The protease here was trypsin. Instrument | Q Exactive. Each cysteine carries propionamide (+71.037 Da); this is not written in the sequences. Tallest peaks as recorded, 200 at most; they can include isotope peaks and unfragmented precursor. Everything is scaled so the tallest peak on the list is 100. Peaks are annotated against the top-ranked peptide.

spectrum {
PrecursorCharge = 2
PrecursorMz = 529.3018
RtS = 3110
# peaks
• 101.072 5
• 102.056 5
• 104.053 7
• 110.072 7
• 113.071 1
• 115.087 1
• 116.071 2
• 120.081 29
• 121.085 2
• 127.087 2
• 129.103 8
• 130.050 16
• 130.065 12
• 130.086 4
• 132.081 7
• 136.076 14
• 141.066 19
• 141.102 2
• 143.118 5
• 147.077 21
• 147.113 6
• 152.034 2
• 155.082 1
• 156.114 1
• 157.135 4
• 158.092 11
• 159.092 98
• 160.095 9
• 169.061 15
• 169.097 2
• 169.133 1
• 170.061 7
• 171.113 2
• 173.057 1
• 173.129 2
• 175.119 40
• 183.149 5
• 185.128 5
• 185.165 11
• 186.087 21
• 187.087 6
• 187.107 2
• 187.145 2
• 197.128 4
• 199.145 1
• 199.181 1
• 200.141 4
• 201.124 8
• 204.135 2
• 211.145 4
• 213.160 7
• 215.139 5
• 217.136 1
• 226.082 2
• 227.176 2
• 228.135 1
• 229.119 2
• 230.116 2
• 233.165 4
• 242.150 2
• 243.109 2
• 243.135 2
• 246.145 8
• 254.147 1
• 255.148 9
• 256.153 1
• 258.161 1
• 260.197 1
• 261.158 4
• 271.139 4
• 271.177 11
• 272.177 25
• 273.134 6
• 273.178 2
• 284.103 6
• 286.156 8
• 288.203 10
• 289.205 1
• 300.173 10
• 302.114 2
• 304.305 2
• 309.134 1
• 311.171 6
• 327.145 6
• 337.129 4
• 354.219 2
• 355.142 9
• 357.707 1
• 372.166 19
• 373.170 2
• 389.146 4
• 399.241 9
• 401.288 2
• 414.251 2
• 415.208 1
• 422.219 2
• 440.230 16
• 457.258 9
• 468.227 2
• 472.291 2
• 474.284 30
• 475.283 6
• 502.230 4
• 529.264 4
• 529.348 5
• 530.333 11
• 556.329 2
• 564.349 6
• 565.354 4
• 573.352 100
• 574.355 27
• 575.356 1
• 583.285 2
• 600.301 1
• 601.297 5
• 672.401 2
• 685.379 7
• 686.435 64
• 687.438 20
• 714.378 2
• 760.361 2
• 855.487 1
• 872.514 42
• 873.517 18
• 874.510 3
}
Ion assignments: 175.119 y1 +R, 288.203 y2 +L, 474.284 y3 +W, 573.352 y4 +V, 686.435 y5 +I, 872.514 y6 +W, 186.087 b2 +AN, 372.166 b3 +W, 271.177 y2-NH3, 457.258 y3-NH3, 556.329 y4-NH3, 855.487 y6-NH3, 169.061 b2-NH3, 355.142 b3-NH3, 468.227 b4-NH3, 158.092 a2, 185.165 int(IV-CO), 213.160 int(IV), 258.161 int(VW-CO), 272.177 int(WI-CO), 286.156 int(VW), 300.173 int(WI), 399.241 int(WIV), 159.092 W immonium, 160.095 W immonium+i, 273.178 int(WI-CO)+i, 289.205 y2+i, 373.170 b3+i, 475.283 y3+i, 574.355 y4+i, 575.356 y4+2i, 687.438 y5+i, 873.517 y6+i
Candidates:
1. ANWIVWLR, 0.99
Modifications: none
Calculated mass: 1056.5869 Da
Explained intensity: 61%
Backbone bonds with an ion: 6 of 7
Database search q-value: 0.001
Observed mass: 1056.589 Da
Order not shown by the fragments: A1-N2